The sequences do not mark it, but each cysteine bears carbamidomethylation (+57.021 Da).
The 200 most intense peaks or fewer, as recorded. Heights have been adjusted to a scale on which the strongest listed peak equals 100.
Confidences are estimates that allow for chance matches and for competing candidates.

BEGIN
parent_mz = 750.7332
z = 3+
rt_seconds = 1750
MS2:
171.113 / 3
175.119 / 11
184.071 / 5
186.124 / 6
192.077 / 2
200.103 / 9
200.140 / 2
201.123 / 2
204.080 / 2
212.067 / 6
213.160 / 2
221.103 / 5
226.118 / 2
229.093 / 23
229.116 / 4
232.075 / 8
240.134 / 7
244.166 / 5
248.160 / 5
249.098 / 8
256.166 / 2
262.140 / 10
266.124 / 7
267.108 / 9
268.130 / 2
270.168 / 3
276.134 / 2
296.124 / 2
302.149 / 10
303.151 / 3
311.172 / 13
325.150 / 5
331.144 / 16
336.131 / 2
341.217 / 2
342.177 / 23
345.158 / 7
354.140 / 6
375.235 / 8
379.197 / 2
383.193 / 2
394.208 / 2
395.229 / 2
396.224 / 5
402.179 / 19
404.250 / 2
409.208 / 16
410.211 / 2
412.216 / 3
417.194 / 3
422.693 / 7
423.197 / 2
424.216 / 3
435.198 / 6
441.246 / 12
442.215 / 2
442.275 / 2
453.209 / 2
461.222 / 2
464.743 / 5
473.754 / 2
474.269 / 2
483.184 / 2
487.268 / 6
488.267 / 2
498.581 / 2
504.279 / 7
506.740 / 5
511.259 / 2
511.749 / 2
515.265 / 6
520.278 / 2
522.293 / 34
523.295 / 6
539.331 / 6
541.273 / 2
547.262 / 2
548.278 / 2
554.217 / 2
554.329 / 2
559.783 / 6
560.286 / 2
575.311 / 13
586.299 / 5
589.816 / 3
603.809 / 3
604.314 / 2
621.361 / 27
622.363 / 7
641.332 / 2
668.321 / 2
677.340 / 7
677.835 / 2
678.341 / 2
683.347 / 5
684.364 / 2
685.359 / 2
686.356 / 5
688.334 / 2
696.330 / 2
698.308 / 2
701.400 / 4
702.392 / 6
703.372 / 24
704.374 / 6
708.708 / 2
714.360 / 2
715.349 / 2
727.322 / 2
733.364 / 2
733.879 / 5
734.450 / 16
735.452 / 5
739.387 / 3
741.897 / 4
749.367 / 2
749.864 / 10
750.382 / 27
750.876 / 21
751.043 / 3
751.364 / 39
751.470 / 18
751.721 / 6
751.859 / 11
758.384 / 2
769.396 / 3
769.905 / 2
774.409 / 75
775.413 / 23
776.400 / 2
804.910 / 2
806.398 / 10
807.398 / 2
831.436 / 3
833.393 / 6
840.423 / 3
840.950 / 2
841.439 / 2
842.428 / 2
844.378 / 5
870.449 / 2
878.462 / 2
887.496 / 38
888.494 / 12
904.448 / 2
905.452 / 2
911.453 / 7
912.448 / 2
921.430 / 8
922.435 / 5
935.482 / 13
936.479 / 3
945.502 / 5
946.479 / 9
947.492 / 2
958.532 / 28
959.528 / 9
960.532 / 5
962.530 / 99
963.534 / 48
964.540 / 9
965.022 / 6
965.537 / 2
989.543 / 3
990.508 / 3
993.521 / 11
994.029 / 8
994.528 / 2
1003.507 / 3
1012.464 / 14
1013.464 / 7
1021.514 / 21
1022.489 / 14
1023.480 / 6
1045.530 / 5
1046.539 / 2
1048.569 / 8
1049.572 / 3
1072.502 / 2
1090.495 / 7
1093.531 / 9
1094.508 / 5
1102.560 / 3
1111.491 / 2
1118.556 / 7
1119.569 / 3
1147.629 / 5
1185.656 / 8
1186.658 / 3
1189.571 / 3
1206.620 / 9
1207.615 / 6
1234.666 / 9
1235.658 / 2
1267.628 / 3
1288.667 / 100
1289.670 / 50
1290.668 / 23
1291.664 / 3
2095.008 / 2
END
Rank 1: [+43.0058]-YAEKVATRGLCAIAQAESLR, high
Theoretical neutral mass: 2249.1587 Da
Precursor mass error: +8.5 ppm
Matched intensity: 32%
Backbone bonds with an ion: 12 of 19
Taxon: Homo sapiens
Stretches of unproven order: Y1-K4, V5-T7, G9-L10, S18-L19
Identified fragments:
175.12 → y1
256.17 → AIA internal
268.13 → b4²⁺
331.14 → GLC internal
345.16 → LCA internal
375.24 → y3
379.20 → y7-NH3²⁺
402.18 → GLCA internal
504.28 → y4
559.78 → y10²⁺
560.29 → y10²⁺ 13C
575.31 → y5
685.36 → y6-H2O
688.33 → b6-NH3
703.37 → y6
704.37 → y6 13C
774.41 → y7
775.41 → y7 13C
806.40 → b7
807.40 → b7 13C
887.50 → y8
888.49 → y8 13C
958.53 → y9
959.53 → y9 13C
960.53 → y9 13C2
1118.56 → y10
1119.57 → y10 13C
1288.67 → y12
1289.67 → y12 13C
1290.67 → y12 13C2
1291.66 → y12 13C3

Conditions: The sample is from Homo sapiens. Conditions of this sample: run type: fraction series; strain: Hep3B; material: cells; health: hepatocellular carcinoma; method: Q Exactive, data-dependent LC-MS/MS; fraction: fraction 6. MS2 fragmentation method: HCD.